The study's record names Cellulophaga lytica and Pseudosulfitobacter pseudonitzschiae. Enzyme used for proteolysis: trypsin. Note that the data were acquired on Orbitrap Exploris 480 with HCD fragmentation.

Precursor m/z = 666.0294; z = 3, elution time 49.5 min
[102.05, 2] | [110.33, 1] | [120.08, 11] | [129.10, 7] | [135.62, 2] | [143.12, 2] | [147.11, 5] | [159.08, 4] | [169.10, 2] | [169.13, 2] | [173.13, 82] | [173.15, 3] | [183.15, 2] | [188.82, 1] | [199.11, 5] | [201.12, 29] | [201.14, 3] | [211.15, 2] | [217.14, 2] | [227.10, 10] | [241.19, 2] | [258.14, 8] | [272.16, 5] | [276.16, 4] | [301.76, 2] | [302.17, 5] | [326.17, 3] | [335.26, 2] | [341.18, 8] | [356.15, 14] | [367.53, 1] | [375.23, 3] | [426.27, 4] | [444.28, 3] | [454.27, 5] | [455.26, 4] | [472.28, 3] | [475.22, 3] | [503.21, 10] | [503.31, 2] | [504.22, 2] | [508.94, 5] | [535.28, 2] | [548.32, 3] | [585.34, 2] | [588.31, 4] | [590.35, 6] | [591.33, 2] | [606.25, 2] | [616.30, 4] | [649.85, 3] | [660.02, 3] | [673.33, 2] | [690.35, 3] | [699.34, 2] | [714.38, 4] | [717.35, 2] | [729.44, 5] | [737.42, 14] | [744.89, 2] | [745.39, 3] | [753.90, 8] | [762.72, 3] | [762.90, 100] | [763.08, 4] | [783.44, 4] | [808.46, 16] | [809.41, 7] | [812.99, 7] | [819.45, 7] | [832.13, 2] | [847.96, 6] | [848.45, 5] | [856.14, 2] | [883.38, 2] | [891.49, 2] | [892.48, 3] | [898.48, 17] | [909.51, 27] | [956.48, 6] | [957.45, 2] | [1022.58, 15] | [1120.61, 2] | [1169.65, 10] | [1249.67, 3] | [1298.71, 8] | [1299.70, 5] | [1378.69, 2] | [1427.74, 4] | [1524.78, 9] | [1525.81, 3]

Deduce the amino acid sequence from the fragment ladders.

The precursor at m/z 666.0294 with charge 3+ has a neutral mass of 1995.066 Da.

Beginning at water plus a proton (19.018), read the y ions from the C-terminus:
y1 147.11: +128.09 = K
y2 276.16: +129.05 = E
y3 375.23: +99.07 = V
y5 590.35: +215.12 = a gap that could be K + S
y6 737.42: +147.07 = F
y7 808.46: +71.04 = A
y8 909.51: +101.05 = T
y9 1022.58: +113.07 = L/I
y10 1169.65: +147.07 = F
y11 1298.71: +129.06 = E
y12 1427.74: +129.03 = E
y13 1524.78: +97.04 = P
Final y -> MH+: 471.29 = a stretch of undetermined residues

For the b series, read from the N-terminus and start from a proton (1.007):
b2 201.12: +200.11 = a gap that could be L/I + S, or T + V
b3 302.17: +101.05 = T
b5 472.28: +170.11 = a gap that could be A + V, or G + L/I

Reading, N- to C-terminus: [200.11]T[170.11]PEEFLTAF[215.12]VEK (unresolved stretches are given as masses). L stands for leucine or isoleucine, which have the same mass.

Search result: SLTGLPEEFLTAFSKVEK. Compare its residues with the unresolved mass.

The gap of 200.11 is SL, calculated 200.116.
The gap of 170.11 is GL, calculated 170.106.
The gap of 215.12 is SK, calculated 215.127.
Whole peptide: calculated 1995.056 Da, measured 1995.066.

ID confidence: secure
Assignments:
762.90 y13++
173.13 a2
201.12 b2
909.51 y8
898.48 y16++
808.46 y7
1022.58 y9
737.42 y6
356.15 int(PEE)
120.08 immonium F
1169.65 y10
503.21 int(PEEF)
227.10 int(PE)
1524.78 y13
753.90 y13-H2O++
341.18 b4-H2O
1298.71 y11
258.14 y2-H2O
819.45 y14++
809.41 b8-H2O
129.10 y1-H2O
590.35 y5
847.96 y15++
956.48 b9-H2O
454.27 b5-H2O
272.16 int(LTG)
199.11 int(PE-CO)
147.11 y1
302.17 b3
616.30 int(PEEFL)
714.38 y12++
1427.74 y12
455.26 y8++
159.08 int(TG)
276.16 y2
649.85 y11++
375.23 y3
892.48 y8-NH3
472.28 b5
444.28 a5
660.02 p-H2O+++
891.49 y8-H2O
211.15 int(LP)
717.35 int(PEEFLT)
183.15 int(LP-CO)
102.05 immonium E